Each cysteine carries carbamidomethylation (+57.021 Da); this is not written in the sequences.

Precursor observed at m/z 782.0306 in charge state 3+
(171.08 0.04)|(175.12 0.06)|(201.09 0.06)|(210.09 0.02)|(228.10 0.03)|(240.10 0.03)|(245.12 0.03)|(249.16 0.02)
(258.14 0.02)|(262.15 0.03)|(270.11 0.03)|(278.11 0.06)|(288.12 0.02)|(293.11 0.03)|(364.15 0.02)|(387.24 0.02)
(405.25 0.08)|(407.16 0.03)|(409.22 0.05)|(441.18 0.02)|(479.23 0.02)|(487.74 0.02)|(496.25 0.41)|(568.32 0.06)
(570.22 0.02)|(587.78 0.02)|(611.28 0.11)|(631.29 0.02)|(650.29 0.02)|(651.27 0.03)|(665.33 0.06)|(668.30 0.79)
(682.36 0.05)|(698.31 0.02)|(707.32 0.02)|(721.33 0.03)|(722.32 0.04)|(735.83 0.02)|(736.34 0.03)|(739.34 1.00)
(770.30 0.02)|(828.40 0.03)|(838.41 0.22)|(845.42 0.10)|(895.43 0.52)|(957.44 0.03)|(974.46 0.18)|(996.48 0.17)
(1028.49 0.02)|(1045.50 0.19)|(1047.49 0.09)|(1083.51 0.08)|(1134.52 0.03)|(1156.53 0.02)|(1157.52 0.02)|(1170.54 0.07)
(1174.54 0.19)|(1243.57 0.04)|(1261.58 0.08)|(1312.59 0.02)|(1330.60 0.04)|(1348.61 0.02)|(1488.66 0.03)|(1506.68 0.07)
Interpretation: KYIYNYEAESSTGVAGDSFSR
Chance of being right: 99%
Modified residues: none
Formula: C103H150N26O37
Precursor mass error: +1.9 ppm
Protein: Apolipoprotein B-100 (APOB, A0A8M1F8I6)
Protein positions: 44-64
Interpreted peaks: y7+ = 739.34, y6+ = 668.30, y9+ = 895.43, y4+ = 496.25, y8+ = 838.41, b8+ = 1045.50, b9+ = 1174.54, b7+ = 974.46, y10+ = 996.48, y5+ = 611.28, b6+ = 845.42, y11+ = 1083.51, b3+ = 405.25, b10+ = 1261.58, y12+ = 1170.54, b13+ = 1506.68, int. EA = 201.09, y1+ = 175.12, b4+ = 568.32, int. YN = 278.11, b5-NH3+ = 665.33, b5+ = 682.36, y3+ = 409.22, b10-H2O+ = 1243.57, b11-H2O+ = 1330.60, int. YE = 293.11, y2+ = 262.15, y7-H2O+ = 721.33, int. NYE = 407.16, b6-NH3+ = 828.40, b7-NH3+ = 957.44, y2-NH3+ = 245.12, y6-NH3+ = 651.27, int. AES-H2O = 270.11, b13-H2O+ = 1488.66, b10++ = 631.29, int. TGV = 258.14, y13++ = 650.29, b3-H2O+ = 387.24, b7++ = 487.74, b9-NH3+ = 1157.52, b11+ = 1348.61, int. AES = 288.12, b9++ = 587.78, b9-H2O+ = 1156.53, int. YNY = 441.18, int. YEA = 364.15, y4-NH3+ = 479.23

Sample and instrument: The biological material was derived from Ursus arctos arctos. Plasma proteomics of wild subadult Scandinavian brown bears sampled during hibernation (winter) and in the active state (summer). Paired winter and summer samples from the same bears allow identification of proteins linked to hibernation physiology. Proteins were cut into peptides with trypsin. How were the spectra acquired? On Q Exactive HF, using HCD.